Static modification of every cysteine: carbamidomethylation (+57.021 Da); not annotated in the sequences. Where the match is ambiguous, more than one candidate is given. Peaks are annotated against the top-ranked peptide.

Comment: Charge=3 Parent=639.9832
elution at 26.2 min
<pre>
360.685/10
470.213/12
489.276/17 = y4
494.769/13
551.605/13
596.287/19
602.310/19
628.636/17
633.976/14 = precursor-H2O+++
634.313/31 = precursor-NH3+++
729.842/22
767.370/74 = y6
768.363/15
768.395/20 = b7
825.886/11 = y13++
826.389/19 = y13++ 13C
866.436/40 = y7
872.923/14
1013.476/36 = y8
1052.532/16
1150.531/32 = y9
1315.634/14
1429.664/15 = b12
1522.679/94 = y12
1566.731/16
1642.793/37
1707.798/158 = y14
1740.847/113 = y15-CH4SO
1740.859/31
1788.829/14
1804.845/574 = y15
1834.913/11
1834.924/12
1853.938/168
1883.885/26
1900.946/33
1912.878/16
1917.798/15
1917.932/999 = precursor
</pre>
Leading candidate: LPGKGWEHM[Oxidation]VYDKADR
Certainty: 0.99
Runners-up: none
Modifications: oxidation on M9 | Measured neutral mass: 1916.928 Da | Residues the ladder does not order: G5-E7, Y11-D12, K13-R16

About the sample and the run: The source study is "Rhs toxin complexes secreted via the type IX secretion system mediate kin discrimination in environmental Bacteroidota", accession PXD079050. Taxon: Chryseobacterium nematophagum. Conditions of this sample: material: culture supernatant (secreted proteins); genotype: wild type; time: overnight culture; extract: TCA precipitation. Enzymatic digestion was performed using trypsin. Acquired on timsTOF HT.